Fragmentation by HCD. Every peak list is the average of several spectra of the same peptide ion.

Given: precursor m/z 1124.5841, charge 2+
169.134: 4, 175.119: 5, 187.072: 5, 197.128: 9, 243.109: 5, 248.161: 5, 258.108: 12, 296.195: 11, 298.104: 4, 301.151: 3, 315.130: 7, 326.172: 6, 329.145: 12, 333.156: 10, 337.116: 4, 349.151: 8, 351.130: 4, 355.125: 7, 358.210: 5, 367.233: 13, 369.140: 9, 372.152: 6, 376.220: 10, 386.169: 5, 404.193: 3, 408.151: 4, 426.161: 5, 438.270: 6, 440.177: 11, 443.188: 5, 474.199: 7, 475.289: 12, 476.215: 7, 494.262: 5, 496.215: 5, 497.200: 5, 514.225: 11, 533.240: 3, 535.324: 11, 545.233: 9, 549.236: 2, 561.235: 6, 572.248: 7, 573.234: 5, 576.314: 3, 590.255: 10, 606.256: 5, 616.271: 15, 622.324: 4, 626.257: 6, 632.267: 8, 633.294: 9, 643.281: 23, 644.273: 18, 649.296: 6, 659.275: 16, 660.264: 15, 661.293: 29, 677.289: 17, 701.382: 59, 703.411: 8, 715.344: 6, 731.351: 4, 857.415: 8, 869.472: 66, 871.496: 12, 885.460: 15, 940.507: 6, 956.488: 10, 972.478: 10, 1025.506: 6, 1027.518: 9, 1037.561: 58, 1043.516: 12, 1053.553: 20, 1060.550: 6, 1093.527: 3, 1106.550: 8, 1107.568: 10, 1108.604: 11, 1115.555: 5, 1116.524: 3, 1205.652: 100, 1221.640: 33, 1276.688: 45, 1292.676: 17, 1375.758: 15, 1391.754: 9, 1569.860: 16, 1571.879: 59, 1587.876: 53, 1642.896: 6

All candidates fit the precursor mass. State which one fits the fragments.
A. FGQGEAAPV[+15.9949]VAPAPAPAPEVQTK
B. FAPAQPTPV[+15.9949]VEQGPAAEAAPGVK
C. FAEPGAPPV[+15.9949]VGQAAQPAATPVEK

A
Series b and y, matched ions: 17 for A, 0 for B and 1 for C.

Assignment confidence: high, 99%
Peak assignments: 248.161 y2 | 376.220 y3 | 475.289 y4 | 701.382 y6 | 869.472 y8 | 940.507 y9 | 1037.561 y10 | 1108.604 y11 | 1205.652 y12 | 1276.688 y13 | 1375.758 y14 | 1587.876 y16 | 333.156 b3 | 590.255 b6 | 661.293 b7 | 972.478 b10 | 1043.516 b11 | 358.210 y3-H2O | 1569.860 y16-H2O | 572.248 b6-H2O | 573.234 b6-NH3 | 643.281 b7-H2O | 644.273 b7-NH3 | 1025.506 b11-H2O | 633.294 a7 | 187.072 int(GE) | 243.109 int(GQG) | 258.108 int(GEA) | 315.130 int(QGE) | 326.172 int(PEV) | 329.145 int(GEAA) | 372.152 int(GQGE) | 386.169 int(QGEA) | 494.262 int(PAPEV) | 622.324 int(PAPEVQ)